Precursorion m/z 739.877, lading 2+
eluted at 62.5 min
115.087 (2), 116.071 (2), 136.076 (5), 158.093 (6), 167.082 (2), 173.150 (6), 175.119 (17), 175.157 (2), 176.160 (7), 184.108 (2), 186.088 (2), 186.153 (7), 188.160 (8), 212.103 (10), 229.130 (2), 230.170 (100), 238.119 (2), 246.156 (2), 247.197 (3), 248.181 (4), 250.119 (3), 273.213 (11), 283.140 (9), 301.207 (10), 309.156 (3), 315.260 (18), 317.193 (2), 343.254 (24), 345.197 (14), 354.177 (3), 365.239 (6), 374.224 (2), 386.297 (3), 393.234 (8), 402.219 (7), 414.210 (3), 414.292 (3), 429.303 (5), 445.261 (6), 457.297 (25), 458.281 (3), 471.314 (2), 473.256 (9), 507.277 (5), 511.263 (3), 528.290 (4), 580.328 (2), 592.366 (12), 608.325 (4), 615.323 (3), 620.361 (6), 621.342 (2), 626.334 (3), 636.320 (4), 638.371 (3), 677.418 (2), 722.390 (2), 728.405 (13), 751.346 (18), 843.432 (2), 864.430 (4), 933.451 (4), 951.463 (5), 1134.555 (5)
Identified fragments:
136.076  immonium Y
158.093  y1-NH3
175.119  y1
229.130  y2-NH3
230.170  cleaved tag
246.156  y2
283.140  internal PNA
317.193  y3
345.197  b1
354.177  internal PNAA
374.224  a2
402.219  b2
414.210  y4-NH3
445.261  a3
473.256  b3
511.263  y5-NH3
528.290  y5
608.325  a4
615.323  y6
636.320  b4
728.405  y7
751.346  b5
843.432  y8
864.430  b6
933.451  b7-H2O
951.463  b7
1134.555  y11
Proposed peptide: (+229.16)-DGAYDLSPNAAR
ID confidence: 99%
Not ruled out: none in contention
Molecular formula: C60[13C]4H100N17[15N]O22
Explained intensity: 54%
Bond coverage: 10 of 11
Measured neutral mass: 1477.739 Da
Order not fixed by the main ion series: P8-N9

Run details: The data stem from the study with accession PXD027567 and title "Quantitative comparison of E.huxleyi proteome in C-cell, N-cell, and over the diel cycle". The biological source of the sample is Emiliania huxleyi. Cells sonicated in SDS buffer, FASP/on-filter tryptic digest, TMT labelling, C18 desalting; nanoLC (EASY-nLC 1000, C18, 4 h gradient) on Q Exactive HF. Proteolysis was carried out with trypsin. Acquisition details: instrument Q Exactive HF, fragmentation HCD.